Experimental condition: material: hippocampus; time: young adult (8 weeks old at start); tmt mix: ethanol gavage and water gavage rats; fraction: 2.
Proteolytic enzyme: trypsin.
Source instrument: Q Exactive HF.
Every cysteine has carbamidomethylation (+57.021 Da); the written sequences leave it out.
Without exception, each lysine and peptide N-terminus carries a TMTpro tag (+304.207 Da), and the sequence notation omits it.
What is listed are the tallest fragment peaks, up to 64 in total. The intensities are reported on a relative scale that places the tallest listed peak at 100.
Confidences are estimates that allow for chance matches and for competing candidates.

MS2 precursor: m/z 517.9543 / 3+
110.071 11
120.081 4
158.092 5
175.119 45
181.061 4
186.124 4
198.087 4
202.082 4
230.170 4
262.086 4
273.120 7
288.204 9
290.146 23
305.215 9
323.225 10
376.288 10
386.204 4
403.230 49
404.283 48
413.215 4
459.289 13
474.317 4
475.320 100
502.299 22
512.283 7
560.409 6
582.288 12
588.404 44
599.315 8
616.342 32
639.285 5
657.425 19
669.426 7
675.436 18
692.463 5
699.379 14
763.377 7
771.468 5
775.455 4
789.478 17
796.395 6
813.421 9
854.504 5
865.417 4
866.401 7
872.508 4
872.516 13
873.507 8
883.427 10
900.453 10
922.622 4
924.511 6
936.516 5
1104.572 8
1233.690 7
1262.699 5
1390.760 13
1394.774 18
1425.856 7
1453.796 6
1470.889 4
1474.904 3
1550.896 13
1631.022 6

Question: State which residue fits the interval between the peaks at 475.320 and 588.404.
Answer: Gap 113.084: leucine or isoleucine (L/I), residue mass 113.084.

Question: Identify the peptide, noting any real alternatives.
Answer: VALSNM[+15.9949]NVIDR
Posterior probability: 99%

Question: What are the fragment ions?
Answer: 175.119 [y1], 290.146 [y2], 403.230 [y3], 502.299 [y4], 616.342 [y5], 763.377 [y6], 404.283 [b1], 475.320 [b2], 588.404 [b3], 675.436 [b4], 789.478 [b5], 936.516 [b6], 158.092 [y1-NH3], 273.120 [y2-NH3], 386.204 [y3-NH3], 599.315 [y5-NH3], 699.379 [y6-CH4SO], 813.421 [y7-CH4SO], 900.453 [y8-CH4SO], 657.425 [b4-H2O], 771.468 [b5-H2O], 872.516 [b6-CH4SO], 376.288 [a1], 560.409 [a3], 512.283 [prec-NH3^3], 202.082 [internal-SN], 262.086 [internal-NM[+15.9949]], 305.215 [intact tag]

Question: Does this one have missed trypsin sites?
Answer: None present.